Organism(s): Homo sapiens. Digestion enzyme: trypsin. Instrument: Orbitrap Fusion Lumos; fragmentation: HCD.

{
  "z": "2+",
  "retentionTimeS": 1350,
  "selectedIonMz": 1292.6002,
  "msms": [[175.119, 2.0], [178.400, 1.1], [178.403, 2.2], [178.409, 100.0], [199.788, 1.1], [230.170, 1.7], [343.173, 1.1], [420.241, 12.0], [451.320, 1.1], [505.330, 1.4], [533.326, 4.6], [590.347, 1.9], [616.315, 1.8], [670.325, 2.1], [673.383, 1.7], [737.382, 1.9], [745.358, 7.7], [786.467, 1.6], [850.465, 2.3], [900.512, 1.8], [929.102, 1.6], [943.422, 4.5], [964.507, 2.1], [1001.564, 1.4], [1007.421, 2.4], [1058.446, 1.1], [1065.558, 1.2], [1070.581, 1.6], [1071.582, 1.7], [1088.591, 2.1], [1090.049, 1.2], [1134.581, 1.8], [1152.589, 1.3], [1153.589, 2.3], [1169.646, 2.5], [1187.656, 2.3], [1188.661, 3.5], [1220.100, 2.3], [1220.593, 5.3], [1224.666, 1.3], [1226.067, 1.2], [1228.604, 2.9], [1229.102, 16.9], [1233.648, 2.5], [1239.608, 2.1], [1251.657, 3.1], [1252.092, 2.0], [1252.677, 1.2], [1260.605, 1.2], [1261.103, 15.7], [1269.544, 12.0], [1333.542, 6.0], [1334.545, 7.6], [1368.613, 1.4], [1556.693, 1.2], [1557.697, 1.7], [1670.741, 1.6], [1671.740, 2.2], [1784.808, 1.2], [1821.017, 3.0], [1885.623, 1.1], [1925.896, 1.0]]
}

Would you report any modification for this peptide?
Yep: a TMTpro tag on the N-terminus, oxidation on M4 and oxidation on M13.

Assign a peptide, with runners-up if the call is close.
[TMTpro]-DIGM[Oxidation]LNTSVPNDM[Oxidation]DEQQNAR
Conf.: 0.99
Runners-up: none

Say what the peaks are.
y1 = 175.119, y3-17 = 343.173, b1 = 420.241, a2 = 505.330, b2 = 533.326, b3 = 590.347, y5 = 616.315, b4-64 = 673.383, b4 = 737.382, y6 = 745.358, b5-64 = 786.467, b5 = 850.465, b6-64 = 900.512, y8-64 = 943.422, b6 = 964.507, b7-64 = 1001.564, y8 = 1007.421, y9-64 = 1058.446, b7 = 1065.558, b8-64 = 1088.591, b8-18 = 1134.581, b8 = 1152.589, b9-64 = 1187.656, b9-18 = 1233.648, b9 = 1251.657, prec-64^2+ = 1260.605, y11-64 = 1269.544, y11 = 1333.542, y11 iso1 = 1334.545, y12-64 = 1368.613, y14-64 = 1556.693, y14-64 iso1 = 1557.697, y15-64 = 1670.741, y15-64 iso1 = 1671.740

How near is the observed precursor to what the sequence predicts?
Theoretical m/z = 1292.6006, thus error = -0.3 ppm.